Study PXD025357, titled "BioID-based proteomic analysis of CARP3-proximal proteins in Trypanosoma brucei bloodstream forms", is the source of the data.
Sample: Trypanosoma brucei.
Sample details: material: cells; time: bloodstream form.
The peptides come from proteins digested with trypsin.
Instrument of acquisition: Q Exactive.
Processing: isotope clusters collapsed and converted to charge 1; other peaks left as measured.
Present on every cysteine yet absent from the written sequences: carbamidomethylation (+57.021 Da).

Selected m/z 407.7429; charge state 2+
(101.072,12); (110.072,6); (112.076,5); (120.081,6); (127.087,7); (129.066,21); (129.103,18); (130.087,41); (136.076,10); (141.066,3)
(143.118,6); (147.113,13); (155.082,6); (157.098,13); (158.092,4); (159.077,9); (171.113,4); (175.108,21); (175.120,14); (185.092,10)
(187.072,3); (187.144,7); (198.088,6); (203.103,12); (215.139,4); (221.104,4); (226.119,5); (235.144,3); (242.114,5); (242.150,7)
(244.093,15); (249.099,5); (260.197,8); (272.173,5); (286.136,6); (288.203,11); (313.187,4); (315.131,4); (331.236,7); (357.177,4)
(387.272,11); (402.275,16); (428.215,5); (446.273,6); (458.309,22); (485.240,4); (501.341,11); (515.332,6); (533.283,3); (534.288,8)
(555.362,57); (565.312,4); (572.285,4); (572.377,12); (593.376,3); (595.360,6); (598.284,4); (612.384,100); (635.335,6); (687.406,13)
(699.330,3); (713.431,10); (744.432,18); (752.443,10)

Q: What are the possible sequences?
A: {"TTGPAVLR": 0.99}

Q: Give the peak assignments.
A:
| m/z | ion |
|---|---|
| 175.120 | y1 |
| 288.203 | y2 |
| 387.272 | y3 |
| 458.309 | y4 |
| 555.362 | y5 |
| 612.384 | y6 |
| 713.431 | y7 |
| 203.103 | b2 |
| 357.177 | b4 |
| 428.215 | b5 |
| 158.092 | y1-NH3 |
| 595.360 | y6-NH3 |
| 185.092 | b2-H2O |
| 242.114 | b3-H2O |
| 175.108 | a2 |
| 127.087 | int. GP-CO |
| 141.066 | int. TG-H2O |
| 143.118 | int. AV-CO |
| 155.082 | int. GP |
| 159.077 | int. TG |
| 171.113 | int. AV |
| 226.119 | int. GPA |

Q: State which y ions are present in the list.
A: y1, y2, y3, y4, y5, y6 and y7.